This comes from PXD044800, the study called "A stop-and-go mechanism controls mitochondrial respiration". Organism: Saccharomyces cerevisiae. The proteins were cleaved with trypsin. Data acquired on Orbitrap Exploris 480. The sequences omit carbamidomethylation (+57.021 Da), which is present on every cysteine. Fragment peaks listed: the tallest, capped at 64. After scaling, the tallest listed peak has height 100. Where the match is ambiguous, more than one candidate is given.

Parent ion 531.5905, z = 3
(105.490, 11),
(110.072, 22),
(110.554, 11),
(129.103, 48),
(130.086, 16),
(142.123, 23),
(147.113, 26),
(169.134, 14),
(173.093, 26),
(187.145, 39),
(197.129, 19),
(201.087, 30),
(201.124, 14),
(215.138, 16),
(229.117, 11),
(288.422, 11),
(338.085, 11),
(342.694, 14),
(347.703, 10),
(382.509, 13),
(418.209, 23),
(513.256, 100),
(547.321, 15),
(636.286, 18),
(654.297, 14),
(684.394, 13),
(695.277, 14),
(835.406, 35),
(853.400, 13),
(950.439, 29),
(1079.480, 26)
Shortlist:
#1 LTAEVEN(deam)AKCQNSK (confident)
PTMs: deamidation on N7
Molecular formula: C64H109N19O26S
Mass error: -1.0 ppm
Backbone bonds with an ion: 7 of 13
Measured neutral mass: 1591.750 Da
Residues the ladder does not order: L1-T2, E4-V5, A8-K9, C10-S13
Ions assigned: 147.11 is y1, 636.29 is y5, 835.41 is y7, 418.21 is y7++, 950.44 is y8, 1079.48 is y9, 654.30 is y11++, 215.14 is b2, 129.10 is y1-H2O, 130.09 is y1-NH3, 197.13 is b2-H2O, 187.15 is a2